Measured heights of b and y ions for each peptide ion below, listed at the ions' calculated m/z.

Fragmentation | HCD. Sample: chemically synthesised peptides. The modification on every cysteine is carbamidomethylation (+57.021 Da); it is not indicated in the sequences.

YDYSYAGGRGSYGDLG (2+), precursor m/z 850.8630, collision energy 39
189.123	15	y2
279.098	100	b2
442.161	12	b3
529.193	5	b4
824.390	4	y8
881.411	11	y9
938.433	48	y10
1009.470	56	y11
1172.533	33	y12
1259.565	29	y13
1422.628	10	y14
1512.603	10	b14
1537.655	5	y15

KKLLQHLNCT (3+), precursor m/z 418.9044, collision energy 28
120.066	48	y1
129.102	39	b2++
242.186	3	b4++
257.197	7	b2
280.096	12	y2
370.281	3	b3
374.745	11	b6++
431.287	31	b7++
488.309	100	b8++
568.324	24	b9++
748.483	8	b6
861.567	3	b7

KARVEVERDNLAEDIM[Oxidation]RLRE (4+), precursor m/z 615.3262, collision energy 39
148.060	7	y1
200.139	1	b2
287.177	2	y4++
304.162	2	y2
342.214	1	b6++
356.240	3	b3
417.237	12	y6++
417.246	12	y3
461.256	2	b12+++
474.750	2	y7++
484.785	3	b8++
542.299	8	b9++
542.613	1	b14+++
574.790	2	y9++
584.352	4	b5
599.320	100	b10++
631.332	1	y10++
655.862	6	b11++
681.353	1	b17+++
688.354	1	y11++
691.381	7	b12++
720.382	1	y5
755.902	9	b13++
812.462	4	b7
813.416	46	b14++
869.958	2	b15++

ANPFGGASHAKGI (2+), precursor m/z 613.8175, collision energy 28
132.102	1	y1
186.087	9	b2
189.123	1	y2
283.140	3	b3
317.218	3	y3
388.255	2	y4
399.217	1	y9++
430.208	2	b4
472.751	2	y10++
487.230	1	b5
519.759	1	b11++
521.277	100	y11++
525.314	1	y5
544.251	1	b6
548.270	1	b12++
578.299	4	y12++
612.346	2	y6
615.289	1	b7
683.383	1	y7
702.321	1	b8
740.405	3	y8
797.426	13	y9
839.379	1	b9
910.417	1	b10
944.495	5	y10
1038.512	1	b11
1041.548	10	y11

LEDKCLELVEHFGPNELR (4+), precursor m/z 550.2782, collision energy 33
175.119	14	y1
243.134	27	b2
288.203	31	y2
314.674	7	y5++
323.647	1	b5++
343.185	1	y6++
358.161	3	b3
380.189	1	b6++
416.719	3	y7++
417.246	4	y3
444.710	2	b7++
485.249	41	y8++
486.256	11	b4
531.289	5	y4
549.770	12	y9++
599.304	20	y10++
614.317	9	y15+++
615.308	5	b10++
628.341	21	y5
646.286	20	b5
652.660	14	y16+++
655.846	30	y11++
683.837	2	b11++
685.363	100	y6
695.674	8	y17+++
720.367	18	y12++
759.371	12	b6
776.910	18	y13++
785.882	1	b13++
832.431	66	y7
856.925	24	y14++
888.413	11	b7
920.972	2	y15++
969.490	23	y8
1001.497	2	b8
1098.533	16	y9
1197.601	6	y10
1229.608	1	b10

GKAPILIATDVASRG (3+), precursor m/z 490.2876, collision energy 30
186.124	21	b2
232.140	3	y2
245.143	3	y5++
257.161	11	b3
290.694	6	b6++
302.656	1	y6++
319.172	25	y3
347.237	9	b7++
353.180	5	y7++
354.214	3	b4
382.755	5	b8++
390.210	100	y4
433.279	1	b9++
467.298	25	b5
489.278	77	y5
490.792	5	b10++
580.382	91	b6
604.305	68	y6
693.466	34	b7
705.353	66	y7
764.503	12	b8
776.390	54	y8
865.551	1	b9
889.474	7	y9
980.578	8	b10
1002.558	1	y10

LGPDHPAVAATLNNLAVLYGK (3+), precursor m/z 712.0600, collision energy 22
147.113	11	y1
171.113	13	b2
204.134	72	y2
268.166	4	b3
367.198	59	y3
429.727	14	b9++
465.246	36	b10++
480.282	50	y4
496.282	14	y9++
515.769	70	b11++
520.251	7	b5
552.824	16	y10++
572.311	27	b12++
579.350	38	y5
603.348	14	y11++
629.333	40	b13++
650.387	100	y6
686.354	75	b14++
688.341	6	b7
742.896	61	b15++
763.471	32	y7
778.415	36	b16++
827.949	38	b17++
858.447	18	b9
877.514	36	y8
884.491	20	b18++
929.484	58	b10
966.023	16	b19++
991.557	84	y9
1030.532	25	b11
1104.641	15	y10
1143.616	11	b12

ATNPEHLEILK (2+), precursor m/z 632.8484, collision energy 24
147.113	14	y1
173.092	8	b2
260.197	11	y2
287.135	11	b3
373.281	9	y3
489.785	44	y8++
502.324	5	y4
503.254	3	b9++
513.230	3	b5
546.806	76	y9++
597.330	19	y10++
615.408	5	y5
650.289	4	b6
752.466	14	y6
763.373	5	b7
881.509	6	y7
892.416	12	b8
978.562	100	y8
1005.500	17	b9
1092.605	17	y9
1118.584	19	b10

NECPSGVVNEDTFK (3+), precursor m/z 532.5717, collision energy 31
147.113	18	y1
244.093	36	b2
294.181	12	y2
377.174	4	y6++
395.229	16	y3
404.123	30	b3
426.709	4	y7++
510.256	22	y4
548.269	11	y10++
639.298	23	y5
645.230	16	b6
744.298	39	b7
753.341	100	y6
852.410	38	y7

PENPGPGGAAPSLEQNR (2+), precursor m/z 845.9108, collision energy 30
175.119	5	y1
227.103	18	b2
289.162	3	y2
341.146	35	b3
417.220	5	y3
438.198	3	b4
495.220	11	b5
546.263	5	y4
598.805	17	y12++
627.315	10	y13++
675.842	100	y14++
732.863	17	y15++
746.379	5	y6
777.353	4	b9
843.432	41	y7
848.390	4	b10
914.469	20	y8
985.506	8	y9
1042.528	10	y10
1099.549	6	y11
1196.602	41	y12
1253.623	15	y13
1350.676	44	y14

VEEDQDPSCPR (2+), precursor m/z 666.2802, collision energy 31
175.119	7	y1
229.118	44	b2
272.172	20	y2
308.647	7	y5++
358.161	8	b3
432.202	6	y3
473.188	6	b4
519.234	7	y4
616.287	100	y5
731.314	25	y6
859.373	16	y7
974.400	21	y8
1103.442	33	y9

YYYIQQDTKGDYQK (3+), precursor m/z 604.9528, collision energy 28
147.113	11	y1
275.171	3	y2
327.134	34	b2
369.693	1	y6++
420.217	6	y7++
438.235	9	y3
477.730	2	y8++
490.197	6	b3
541.759	5	y9++
605.789	31	y10++
610.283	9	y5
662.331	35	y11++
688.312	1	b11++
738.378	3	y6
743.862	100	y12++
825.394	23	y13++
839.426	7	y7
954.453	8	y8
1082.511	9	y9
1210.570	5	y10

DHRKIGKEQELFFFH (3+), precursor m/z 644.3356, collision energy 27
156.077	100	y1
253.093	2	b2
303.145	17	y2
418.248	10	b7++
450.214	7	y3
482.770	8	b8++
537.289	3	b4
546.799	7	b9++
597.282	10	y4
611.320	11	b10++
612.806	6	y9++
650.373	3	b5
667.862	13	b11++
710.366	7	y5
741.397	14	b12++
814.931	23	b13++
839.409	5	y6
888.465	60	b14++
967.467	2	y7
1096.510	3	y8

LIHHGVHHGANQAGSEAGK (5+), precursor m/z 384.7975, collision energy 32
147.113	45	y1
204.134	100	y2
227.175	12	b2
251.150	25	b4++
275.171	82	y3
311.172	10	b8+++
330.179	23	b9+++
364.234	42	b3
391.872	70	b11+++
404.214	23	y4
431.207	10	y9++
466.254	7	b8++
491.246	29	y5
494.765	37	b9++
548.267	78	y6
549.270	18	b16+++
587.305	64	b11++
651.334	9	b12++
657.383	10	b6
794.442	8	b7